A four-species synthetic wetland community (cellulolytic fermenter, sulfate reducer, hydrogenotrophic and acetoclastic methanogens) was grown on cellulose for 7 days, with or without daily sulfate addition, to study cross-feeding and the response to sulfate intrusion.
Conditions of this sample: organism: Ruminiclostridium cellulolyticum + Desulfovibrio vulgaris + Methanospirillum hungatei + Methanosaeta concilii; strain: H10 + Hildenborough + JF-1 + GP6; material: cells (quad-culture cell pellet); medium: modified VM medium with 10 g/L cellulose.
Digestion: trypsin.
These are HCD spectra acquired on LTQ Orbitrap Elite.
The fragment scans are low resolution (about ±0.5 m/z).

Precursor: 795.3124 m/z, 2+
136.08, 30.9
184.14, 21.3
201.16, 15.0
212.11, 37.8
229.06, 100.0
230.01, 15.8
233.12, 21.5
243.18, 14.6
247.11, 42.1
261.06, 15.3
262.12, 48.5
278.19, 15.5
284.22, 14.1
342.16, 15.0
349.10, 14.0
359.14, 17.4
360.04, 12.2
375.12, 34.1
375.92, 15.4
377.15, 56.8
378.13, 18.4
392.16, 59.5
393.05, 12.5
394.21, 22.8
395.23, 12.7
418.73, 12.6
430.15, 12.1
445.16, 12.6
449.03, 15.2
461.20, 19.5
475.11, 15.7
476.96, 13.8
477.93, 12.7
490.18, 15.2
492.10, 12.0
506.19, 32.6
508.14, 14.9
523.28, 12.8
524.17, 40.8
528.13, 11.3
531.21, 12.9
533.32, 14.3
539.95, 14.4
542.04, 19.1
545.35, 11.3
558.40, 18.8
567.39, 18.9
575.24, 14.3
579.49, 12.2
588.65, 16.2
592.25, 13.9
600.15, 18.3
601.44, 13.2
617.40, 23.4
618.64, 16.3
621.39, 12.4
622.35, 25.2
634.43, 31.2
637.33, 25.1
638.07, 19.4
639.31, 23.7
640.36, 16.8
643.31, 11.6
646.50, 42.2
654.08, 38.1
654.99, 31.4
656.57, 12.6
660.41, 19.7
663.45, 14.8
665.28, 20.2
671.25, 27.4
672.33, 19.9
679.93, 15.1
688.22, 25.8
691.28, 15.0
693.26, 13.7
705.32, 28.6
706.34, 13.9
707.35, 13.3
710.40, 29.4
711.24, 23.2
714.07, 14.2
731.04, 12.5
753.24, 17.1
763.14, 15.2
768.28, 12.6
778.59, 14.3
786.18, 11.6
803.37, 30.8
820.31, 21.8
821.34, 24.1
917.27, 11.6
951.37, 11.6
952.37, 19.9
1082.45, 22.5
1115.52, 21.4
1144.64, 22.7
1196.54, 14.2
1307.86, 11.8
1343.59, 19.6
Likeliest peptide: NNYNQADFDNM[+15.9949]ID
Conf.: 0.98
Runners-up: nothing close
Modifications: oxidation on M11
Elemental formula: C65H92N18O27S
Calculated monoisotopic mass: 1588.6100 Da
Precursor mass error: +0.2 ppm
Bond coverage: 9 of 12
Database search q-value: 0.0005
Precursor neutral mass: 1588.610 Da
Fragment annotation:
ion	m/z
imm Y	136.08
a2	201.16
b2-NH3	212.11
b2	229.06
y2	247.11
b3-NH3	375.12
b3	392.16
b3 isotope	393.05
y3	394.21
y4-H2O	490.18
b4	506.19
y4	508.14
b5	634.43
b6	705.32
b6 isotope	706.34
y6-NH3	753.24
b7	820.31
b9	1082.45
b10	1196.54
b11	1343.59